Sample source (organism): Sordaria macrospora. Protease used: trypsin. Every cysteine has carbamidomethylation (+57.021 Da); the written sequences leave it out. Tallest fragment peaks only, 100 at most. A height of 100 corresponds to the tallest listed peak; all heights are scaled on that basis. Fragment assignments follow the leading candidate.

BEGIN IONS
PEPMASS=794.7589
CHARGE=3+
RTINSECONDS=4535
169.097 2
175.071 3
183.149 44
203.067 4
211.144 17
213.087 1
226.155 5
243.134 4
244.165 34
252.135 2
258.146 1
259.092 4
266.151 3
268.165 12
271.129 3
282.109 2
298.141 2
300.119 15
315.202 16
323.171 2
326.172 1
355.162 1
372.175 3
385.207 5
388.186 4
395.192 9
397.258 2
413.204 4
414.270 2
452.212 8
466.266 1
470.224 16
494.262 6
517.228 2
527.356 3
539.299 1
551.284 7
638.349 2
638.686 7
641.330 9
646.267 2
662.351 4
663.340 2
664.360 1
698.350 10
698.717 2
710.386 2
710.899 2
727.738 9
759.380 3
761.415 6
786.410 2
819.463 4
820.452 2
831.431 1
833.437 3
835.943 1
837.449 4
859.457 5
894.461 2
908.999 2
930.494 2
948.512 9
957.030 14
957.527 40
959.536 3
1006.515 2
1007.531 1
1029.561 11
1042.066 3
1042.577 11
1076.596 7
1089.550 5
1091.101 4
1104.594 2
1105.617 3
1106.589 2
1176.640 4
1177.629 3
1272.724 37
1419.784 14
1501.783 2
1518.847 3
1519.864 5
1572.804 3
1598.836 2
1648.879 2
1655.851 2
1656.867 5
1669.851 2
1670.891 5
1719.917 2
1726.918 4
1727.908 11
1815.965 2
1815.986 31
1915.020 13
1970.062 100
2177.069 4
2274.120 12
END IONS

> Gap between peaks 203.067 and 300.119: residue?
The gap amounts to 97.052; the matching residue is proline (P) at residue mass 97.053.

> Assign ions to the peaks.
244.165 → y(2)
315.202 → y(3)
414.270 → y(4)
527.356 → y(5)
819.463 → y(7)
948.512 → y(8)
1076.596 → y(9)
1272.724 → y(11)
1419.784 → y(12)
1518.847 → y(13)
1815.986 → y(16)
957.030 → y(17)++
1970.062 → y(18)
1042.066 → y(19)++
203.067 → b(2)
300.119 → b(3)
413.204 → b(4)
470.224 → b(5)
226.155 → y(2)-H2O
930.494 → y(8)-H2O
282.109 → b(3)-H2O
395.192 → b(4)-H2O
452.212 → b(5)-H2O
175.071 → a(2)
385.207 → a(4)
169.097 → PA internal
183.149 → PL-CO internal
211.144 → PL internal
213.087 → DP internal
243.134 → EL internal
252.135 → GPP internal
258.146 → KE internal
266.151 → PPA internal
268.165 → PLG internal
298.141 → PAE internal
323.171 → GPPA internal
326.172 → DPL internal
494.262 → PPAEV internal
641.330 → PPAEVF internal

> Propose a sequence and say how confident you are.
#1 SDPLGPPAEVFPVKEYELVAPK - almost certain, 99%

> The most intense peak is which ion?
Peak m/z 1970.062 -> y(18): the last 18 residues (GPPAEVFPVKEYELVAPK), charge 1+.